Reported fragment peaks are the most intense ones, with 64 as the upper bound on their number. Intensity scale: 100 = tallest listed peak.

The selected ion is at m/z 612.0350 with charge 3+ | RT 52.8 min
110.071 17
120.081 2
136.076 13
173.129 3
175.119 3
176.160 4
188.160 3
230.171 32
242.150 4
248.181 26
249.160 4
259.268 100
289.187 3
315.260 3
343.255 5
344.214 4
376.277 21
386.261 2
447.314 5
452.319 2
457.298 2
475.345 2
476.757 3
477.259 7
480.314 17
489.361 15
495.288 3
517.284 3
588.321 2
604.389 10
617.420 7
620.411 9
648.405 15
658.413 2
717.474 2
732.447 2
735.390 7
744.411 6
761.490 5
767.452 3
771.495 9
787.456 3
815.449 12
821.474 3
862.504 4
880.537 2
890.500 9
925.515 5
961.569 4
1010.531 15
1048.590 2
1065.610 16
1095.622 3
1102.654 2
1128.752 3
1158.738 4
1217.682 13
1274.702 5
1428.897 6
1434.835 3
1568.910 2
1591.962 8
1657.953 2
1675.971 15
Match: (tmt)-LHPAIQNNIDIK(tmt) (0.99)
PTMs: a TMT 6/10/11-plex tag on the N-terminus and a TMT 6/10/11-plex tag on K12; Formula: C77[13C]8H142N20[15N]2O22; Mass error: -2.5 ppm; Share of listed intensity explained: 30%; Cleavages seen: 9 of 11; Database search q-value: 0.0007; Source protein: Teichoic acid glycerol-phosphate primase (tagB, P27621); Protein positions: 252-263; Order not shown by the fragments: Q6-N8
Marked peaks:
110.071 17 immonium H
120.081 2 ?
136.076 13 ?
173.129 3 ?
175.119 3 ?
176.160 4 ?
188.160 3 ?
230.171 32 whole tag
242.150 4 ?
248.181 26 ?
249.160 4 ?
259.268 100 ?
289.187 3 b3^2
315.260 3 a1
343.255 5 b1
344.214 4 ?
376.277 21 y1
386.261 2 ?
447.314 5 ?
452.319 2 a2
457.298 2 ?
475.345 2 ?
476.757 3 ?
477.259 7 ?
480.314 17 b2
489.361 15 y2
495.288 3 ?
517.284 3 ?
588.321 2 ?
604.389 10 y3
617.420 7 ?
620.411 9 a4
648.405 15 b4
658.413 2 ?
717.474 2 y4
732.447 2 ?
735.390 7 ?
744.411 6 ?
761.490 5 b5
767.452 3 ?
771.495 9 ?
787.456 3 ?
815.449 12 ?
821.474 3 ?
862.504 4 ?
880.537 2 ?
890.500 9 ?
925.515 5 ?
961.569 4 ?
1010.531 15 ?
1048.590 2 ?
1065.610 16 ?
1095.622 3 ?
1102.654 2 ?
1128.752 3 ?
1158.738 4 ?
1217.682 13 ?
1274.702 5 ?
1428.897 6 ?
1434.835 3 ?
1568.910 2 ?
1591.962 8 ?
1657.953 2 ?
1675.971 15 ?

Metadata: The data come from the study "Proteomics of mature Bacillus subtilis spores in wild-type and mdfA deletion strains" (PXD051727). The sample was prepared from Bacillus subtilis PY79. Protease for the digest: trypsin. Instrument: Orbitrap Fusion.